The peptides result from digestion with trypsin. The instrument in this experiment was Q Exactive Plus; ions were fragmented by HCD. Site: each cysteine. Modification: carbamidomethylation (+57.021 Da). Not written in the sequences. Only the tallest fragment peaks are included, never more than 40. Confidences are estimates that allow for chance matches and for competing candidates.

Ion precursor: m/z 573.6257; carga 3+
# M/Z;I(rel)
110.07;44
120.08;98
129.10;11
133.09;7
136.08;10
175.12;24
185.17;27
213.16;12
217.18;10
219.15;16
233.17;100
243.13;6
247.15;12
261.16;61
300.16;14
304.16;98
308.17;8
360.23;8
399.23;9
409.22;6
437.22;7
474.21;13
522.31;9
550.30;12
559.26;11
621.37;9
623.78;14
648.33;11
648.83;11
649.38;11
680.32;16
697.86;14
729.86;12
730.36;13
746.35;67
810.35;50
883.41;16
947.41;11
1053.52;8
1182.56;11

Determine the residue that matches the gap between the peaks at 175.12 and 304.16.
Gap: 129.04 | Match: glutamate (E) | Residue mass: 129.04

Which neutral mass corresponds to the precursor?
By the relation M = (m/z − 1.00728) × 3, M is 1717.855 Da.

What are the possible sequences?
IFVIEGLHPM[Oxidation]FDER
How sure: 0.99
Alternative assignments: n/a

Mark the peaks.
H immonium = 110.07; F immonium = 120.08; y1 = 175.12; internal-VI-CO = 185.17; internal-VI = 213.16; internal-FV-CO = 219.15; a2 = 233.17; internal-IE = 243.13; internal-FV = 247.15; b2 = 261.16; internal-IEG = 300.16; y2 = 304.16; internal-GLH = 308.17; b3 = 360.23; internal-VIEG = 399.23; internal-EGLH = 437.22; y7²⁺ = 474.21; y9²⁺ = 559.26; y10²⁺ = 623.78; y11-CH4SO²⁺ = 648.33; y11-CH4SO²⁺ iso1 = 648.83; y11²⁺ = 680.32; y12-CH4SO²⁺ = 697.86; y12²⁺ = 729.86; y12²⁺ iso1 = 730.36; y6-CH4SO = 746.35; y6 = 810.35; y7-CH4SO = 883.41; y7 = 947.41; y9-CH4SO = 1053.52; y10-CH4SO = 1182.56